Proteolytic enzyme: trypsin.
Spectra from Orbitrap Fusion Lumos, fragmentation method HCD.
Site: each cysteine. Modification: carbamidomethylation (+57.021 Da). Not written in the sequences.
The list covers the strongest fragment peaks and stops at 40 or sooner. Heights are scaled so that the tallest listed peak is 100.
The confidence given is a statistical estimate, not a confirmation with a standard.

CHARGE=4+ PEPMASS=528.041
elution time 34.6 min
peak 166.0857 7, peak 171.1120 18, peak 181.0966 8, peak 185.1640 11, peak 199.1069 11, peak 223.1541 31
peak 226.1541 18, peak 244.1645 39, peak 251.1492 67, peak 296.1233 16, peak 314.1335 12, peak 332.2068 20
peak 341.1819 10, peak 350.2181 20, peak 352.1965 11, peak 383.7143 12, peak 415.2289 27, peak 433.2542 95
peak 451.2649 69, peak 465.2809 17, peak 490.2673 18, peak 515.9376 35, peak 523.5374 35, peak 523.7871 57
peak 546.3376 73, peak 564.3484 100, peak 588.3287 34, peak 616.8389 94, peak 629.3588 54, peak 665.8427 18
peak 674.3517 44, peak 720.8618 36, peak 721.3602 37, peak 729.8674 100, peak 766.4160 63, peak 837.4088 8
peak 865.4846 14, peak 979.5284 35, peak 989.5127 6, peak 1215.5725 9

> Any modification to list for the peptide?
The answer is no.

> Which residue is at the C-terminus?
That is lysine (K).

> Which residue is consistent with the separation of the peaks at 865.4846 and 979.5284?
It works out to 114.0438, which fits asparagine (N) (residue mass 114.0429).

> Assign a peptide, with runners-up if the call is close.
HLVTLPTDGPVNVHTIGNPK
Confidence: 99%

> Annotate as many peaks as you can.
171.11 int IG, 181.10 int PT-H2O, 199.11 int PT, 223.15 a2, 226.15 y2-H2O, 244.16 y2, 251.15 b2, 296.12 int PTD-H2O, 314.13 int PTD, 332.21 b3-H2O, 341.18 y3-NH3, 350.22 b3, 352.20 int HTI, 383.71 y7^2, 415.23 y4, 451.26 b4, 490.27 y9^2, 515.94 y15^3, 523.54 precursor-H2O^4, 523.79 precursor-NH3^4, 546.34 b5-H2O, 564.35 b5, 588.33 y11^2, 616.84 y12^2, 629.36 y6, 665.84 y13-NH3^2, 674.35 y13^2, 766.42 y7, 865.48 y8, 979.53 y9

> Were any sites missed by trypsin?
There are none.

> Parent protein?
Lipoprotein (MSMEG_3058, A0QWT6), residues 165 to 184.